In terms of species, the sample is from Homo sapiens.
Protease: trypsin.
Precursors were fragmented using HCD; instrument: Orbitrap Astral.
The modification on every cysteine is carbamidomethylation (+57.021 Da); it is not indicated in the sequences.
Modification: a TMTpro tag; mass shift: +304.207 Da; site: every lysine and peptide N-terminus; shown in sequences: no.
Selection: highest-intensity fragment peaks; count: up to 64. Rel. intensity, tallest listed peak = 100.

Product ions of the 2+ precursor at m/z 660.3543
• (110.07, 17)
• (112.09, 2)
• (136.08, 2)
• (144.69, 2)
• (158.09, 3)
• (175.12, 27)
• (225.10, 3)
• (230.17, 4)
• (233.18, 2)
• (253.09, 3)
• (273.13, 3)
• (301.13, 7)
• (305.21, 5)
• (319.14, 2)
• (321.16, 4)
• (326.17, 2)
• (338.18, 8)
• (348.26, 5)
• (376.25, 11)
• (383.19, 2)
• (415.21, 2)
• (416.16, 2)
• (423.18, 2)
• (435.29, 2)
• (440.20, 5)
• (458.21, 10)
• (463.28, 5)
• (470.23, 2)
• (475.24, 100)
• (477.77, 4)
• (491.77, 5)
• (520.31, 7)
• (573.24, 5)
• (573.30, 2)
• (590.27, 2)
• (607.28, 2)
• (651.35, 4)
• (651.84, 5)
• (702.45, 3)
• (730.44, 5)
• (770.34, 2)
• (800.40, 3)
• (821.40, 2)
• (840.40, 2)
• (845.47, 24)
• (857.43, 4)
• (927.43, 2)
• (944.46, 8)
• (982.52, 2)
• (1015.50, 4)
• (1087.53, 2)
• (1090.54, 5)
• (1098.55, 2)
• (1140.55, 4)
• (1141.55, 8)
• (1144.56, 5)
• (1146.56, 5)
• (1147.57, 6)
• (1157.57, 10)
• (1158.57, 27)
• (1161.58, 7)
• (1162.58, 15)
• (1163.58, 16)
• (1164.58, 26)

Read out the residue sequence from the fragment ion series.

The uncharged mass of the precursor at m/z 660.3543 (2+) is 1318.694 Da.

y ladder, read from the C-terminal end, beginning with water plus a proton (19.018):
y1 175.12: +156.10 = R
y2 338.18: +163.06 = Y
y3 475.24: +137.06 = H
y4 590.27: +115.03 = D
y6 800.40: +210.13 = a gap, perhaps L/I + P
y7 857.43: +57.03 = G
y8 944.46: +87.03 = S
Interval from the last y ion to the full peptide (MH+): 375.24 = A with the terminal +304.21

b ladder from the N-terminus, baseline proton = 1.007:
b1 376.25: +375.24 = A with the terminal +304.21
b2 463.28: +87.03 = S
b3 520.31: +57.03 = G
b5 730.44: +210.13 = a gap, perhaps L/I + P
b6 845.47: +115.03 = D
b7 982.52: +137.05 = H
Between the last b ion and the whole peptide (MH+ - H2O): 319.17 = a gap, perhaps R + Y

Result: ASG{210.13}DHYR, incomplete where a mass is shown.

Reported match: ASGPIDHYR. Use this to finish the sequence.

210.13 Da is PI, whose residues add up to 210.137.
Whole peptide: calculated 1318.695 Da, measured 1318.694.

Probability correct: 0.99
Fragment matches: H immonium at 110.07, R-NH3 immonium at 112.09, Y immonium at 136.08, y1-NH3 at 158.09, y1 at 175.12, internal-DH-CO at 225.10, internal-DH at 253.09, internal-HY-CO at 273.13, internal-HY at 301.13, tag ion at 305.21, y2-NH3 at 321.16, internal-PID at 326.17, y2 at 338.18, a1 at 348.26, b1 at 376.25, internal-GPID at 383.19, internal-DHY at 416.16, a2 at 435.29, y3-NH3 at 458.21, b2 at 463.28, y3 at 475.24, b7(2+) at 491.77, b3 at 520.31, y4-NH3 at 573.24, b8(2+) at 573.30, y4 at 590.27, precursor-H2O(2+) at 651.35, precursor-NH3(2+) at 651.84, a5 at 702.45, b5 at 730.44, y6 at 800.40, y7-NH3 at 840.40, b6 at 845.47, y7 at 857.43, y8-NH3 at 927.43, y8 at 944.46, b7 at 982.52